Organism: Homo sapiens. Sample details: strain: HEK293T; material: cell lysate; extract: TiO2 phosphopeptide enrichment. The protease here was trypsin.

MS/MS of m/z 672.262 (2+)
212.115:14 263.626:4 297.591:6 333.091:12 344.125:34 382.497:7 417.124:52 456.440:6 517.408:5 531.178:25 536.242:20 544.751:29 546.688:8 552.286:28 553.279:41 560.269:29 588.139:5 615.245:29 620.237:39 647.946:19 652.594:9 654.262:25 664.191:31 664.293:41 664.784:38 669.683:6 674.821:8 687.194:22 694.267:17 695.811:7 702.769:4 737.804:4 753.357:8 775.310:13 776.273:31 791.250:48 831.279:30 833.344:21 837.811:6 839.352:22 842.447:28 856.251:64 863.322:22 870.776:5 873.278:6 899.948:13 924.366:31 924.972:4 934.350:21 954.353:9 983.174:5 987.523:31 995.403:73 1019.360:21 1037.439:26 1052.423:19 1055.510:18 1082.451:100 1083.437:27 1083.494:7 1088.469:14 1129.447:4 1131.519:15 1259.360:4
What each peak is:
m/z 553.279: y4
m/z 615.245: y9++
m/z 791.250: b6
m/z 873.278: b7-NH3
m/z 924.366: y6
m/z 995.403: y7
m/z 1019.360: b8-H2O
m/z 1082.451: y8
Sequences that fit:
1. NM[Oxidation]SAY[Phospho]QVFC[Carbamidomethyl]K (prob. 0.99)
Modified residues: oxidation on M2, phosphorylation on Y5 and carbamidomethylation on C9
Chemical formula: C54H83N14O20PS2
Calculated monoisotopic mass: 1342.5087 Da
Intensity explained: 25%
Organism: Homo sapiens
Precursor neutral mass: 1342.509 Da
Residues whose order the peaks leave open: Y5-Q6, V7-K10